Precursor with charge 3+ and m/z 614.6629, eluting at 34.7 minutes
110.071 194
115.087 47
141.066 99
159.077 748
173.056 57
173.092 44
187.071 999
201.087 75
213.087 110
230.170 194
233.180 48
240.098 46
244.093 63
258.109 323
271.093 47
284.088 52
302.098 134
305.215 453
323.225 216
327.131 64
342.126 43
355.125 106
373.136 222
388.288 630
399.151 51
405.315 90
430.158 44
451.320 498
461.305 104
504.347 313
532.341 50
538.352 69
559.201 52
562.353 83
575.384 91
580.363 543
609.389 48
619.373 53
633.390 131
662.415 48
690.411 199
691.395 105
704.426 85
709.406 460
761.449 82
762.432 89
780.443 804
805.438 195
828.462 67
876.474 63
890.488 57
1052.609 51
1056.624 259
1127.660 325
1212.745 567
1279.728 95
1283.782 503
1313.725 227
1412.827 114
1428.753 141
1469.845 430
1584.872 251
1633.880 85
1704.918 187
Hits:
- DAADGEAK[TMTpro]AEEK[TMTpro]	99%
PTMs: a TMTpro tag on K8 and a TMTpro tag on K12
Matched intensity: 69%
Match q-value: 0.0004
Organism: Rattus norvegicus
Measured neutral mass: 1840.967 Da
Order taken from the database: D1-A2
Peaks accounted for: a2+ (159.077) | internal DG (173.056) | internal EA-CO (173.092) | b2+ (187.071) | internal EA (201.087) | b3-H2O+ (240.098) | internal ADG (244.093) | b3+ (258.109) | internal DGE-H2O (284.088) | internal DGE (302.098) | intact tag (305.215) | b4-H2O+ (355.125) | b4+ (373.136) | b5+ (430.158) | y1+ (451.320) | internal AK[TMTpro] (504.347) | b6+ (559.201) | y2-H2O+ (562.353) | internal AK[TMTpro]A (575.384) | y2+ (580.363) | y6-H2O++ (633.390) | internal GEAK[TMTpro] (690.411) | y3-H2O+ (691.395) | internal EAK[TMTpro]A (704.426) | y3+ (709.406) | y4-H2O+ (762.432) | y4+ (780.443) | y10++ (828.462) | y5+ (1212.745) | y6+ (1283.782) | y7+ (1412.827) | y8+ (1469.845) | y9+ (1584.872)

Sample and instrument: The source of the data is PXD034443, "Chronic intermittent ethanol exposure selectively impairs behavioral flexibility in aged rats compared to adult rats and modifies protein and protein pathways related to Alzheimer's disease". The specimen is from Rattus norvegicus. Sample details: material: hippocampus; time: young adult (8 weeks old at start); tmt mix: ethanol gavage and water gavage rats; fraction: 5. Protease: trypsin. Instrument used: Q Exactive HF.